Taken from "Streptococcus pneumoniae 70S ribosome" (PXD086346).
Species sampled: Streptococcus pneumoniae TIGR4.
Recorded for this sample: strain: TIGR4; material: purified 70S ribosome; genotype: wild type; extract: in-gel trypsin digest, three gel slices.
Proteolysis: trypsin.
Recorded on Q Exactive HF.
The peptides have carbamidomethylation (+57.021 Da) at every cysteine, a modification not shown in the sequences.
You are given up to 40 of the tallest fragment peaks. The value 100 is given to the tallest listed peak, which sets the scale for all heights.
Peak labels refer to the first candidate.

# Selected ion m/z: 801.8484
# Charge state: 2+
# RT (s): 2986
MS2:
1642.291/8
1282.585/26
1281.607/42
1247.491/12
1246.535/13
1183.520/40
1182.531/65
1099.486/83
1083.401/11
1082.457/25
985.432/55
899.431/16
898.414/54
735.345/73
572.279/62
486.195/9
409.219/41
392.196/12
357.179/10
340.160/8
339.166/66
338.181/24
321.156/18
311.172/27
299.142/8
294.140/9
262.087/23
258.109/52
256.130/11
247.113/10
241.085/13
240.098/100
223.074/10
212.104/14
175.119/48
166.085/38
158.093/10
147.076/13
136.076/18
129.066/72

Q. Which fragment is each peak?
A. {"y1+ +R": 175.12, "y2+ +Y": 338.18, "y3+ +A": 409.22, "y4+ +Y": 572.28, "y5+ +Y": 735.35, "y6+ +Y": 898.41, "y7+ +S": 985.43, "y8+ +N": 1099.49, "y9+ +M[Oxidation]": 1246.54, "b2+ +EQ": 258.11, "b3+ +V": 357.18, "y1-NH3+": 158.09, "y2-NH3+": 321.16, "y3-NH3+": 392.20, "y8-NH3+": 1082.46, "b2-H2O+": 240.10, "b2-NH3+": 241.09, "b3-H2O+": 339.17, "b4-H2O+": 486.20, "b10-H2O+": 1247.49, "VM[Oxidation] internal": 247.11, "M[Oxidation]N internal": 262.09, "immonium Y": 136.08}

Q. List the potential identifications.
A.
  EQVM[Oxidation]NSYYYAYR (high)

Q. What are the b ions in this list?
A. b2 and b3.

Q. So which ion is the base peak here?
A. m/z 240.098 = b2-H2O+; the first 2 residues (EQ), charge 1+ after loss of water.

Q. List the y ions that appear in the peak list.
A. y1, y2, y3, y4, y5, y6, y7, y8 and y9.

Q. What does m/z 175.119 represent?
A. The signal at m/z 175.119 is annotated y1+: the last residue (R), charge 1+.